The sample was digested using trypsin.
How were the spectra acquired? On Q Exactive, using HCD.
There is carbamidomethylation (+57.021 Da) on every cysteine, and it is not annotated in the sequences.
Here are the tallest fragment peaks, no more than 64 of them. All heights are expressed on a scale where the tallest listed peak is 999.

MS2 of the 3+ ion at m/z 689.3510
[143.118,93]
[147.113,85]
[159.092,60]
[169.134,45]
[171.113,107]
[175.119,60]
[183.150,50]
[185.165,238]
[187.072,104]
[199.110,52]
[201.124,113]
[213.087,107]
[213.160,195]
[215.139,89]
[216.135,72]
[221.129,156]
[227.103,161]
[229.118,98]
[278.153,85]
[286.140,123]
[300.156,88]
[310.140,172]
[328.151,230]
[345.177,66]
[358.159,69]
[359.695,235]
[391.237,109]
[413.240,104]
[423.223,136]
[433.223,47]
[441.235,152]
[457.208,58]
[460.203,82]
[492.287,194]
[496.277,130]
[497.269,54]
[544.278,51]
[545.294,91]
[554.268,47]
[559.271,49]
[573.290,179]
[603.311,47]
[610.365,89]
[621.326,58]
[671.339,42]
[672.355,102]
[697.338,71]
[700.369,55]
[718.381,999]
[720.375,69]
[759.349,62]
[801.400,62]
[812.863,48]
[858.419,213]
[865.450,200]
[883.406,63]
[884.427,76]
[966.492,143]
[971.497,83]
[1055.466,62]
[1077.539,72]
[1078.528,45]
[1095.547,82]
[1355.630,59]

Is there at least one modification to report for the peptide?
No, nothing to report.

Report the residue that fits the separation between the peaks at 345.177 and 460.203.
The residue matching the gap of 115.026 is aspartate (D), residue mass 115.027.

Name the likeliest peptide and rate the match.
SKEDIVEGLETFPETLMK
Match probability: 0.99

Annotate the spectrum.
147.113 (y1), 278.153 (y2), 391.237 (y3), 492.287 (y4), 621.326 (y5), 718.381 (y6), 359.695 (y6^2), 865.450 (y7), 433.223 (y7^2), 966.492 (y8), 1095.547 (y9), 216.135 (b2), 345.177 (b3), 460.203 (b4), 573.290 (b5), 672.355 (b6), 801.400 (b7), 858.419 (b8), 971.497 (b9), 603.311 (y5-H2O), 700.369 (y6-H2O), 1077.539 (y9-H2O), 1078.528 (y9-NH3), 199.110 (b2-NH3), 328.151 (b3-NH3), 545.294 (a5), 143.118 (int GL-CO), 171.113 (int GL), 185.165 (int IV-CO), 187.072 (int EG), 201.124 (int DI-CO), 213.160 (int IV), 215.139 (int TL), 227.103 (int PE), 229.118 (int DI), 286.140 (int VEG), 300.156 (int EGL), 358.159 (int EDI), 441.235 (int PETL)

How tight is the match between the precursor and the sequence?
The calculated value is m/z 689.3503, and the resulting error is +1.1 ppm.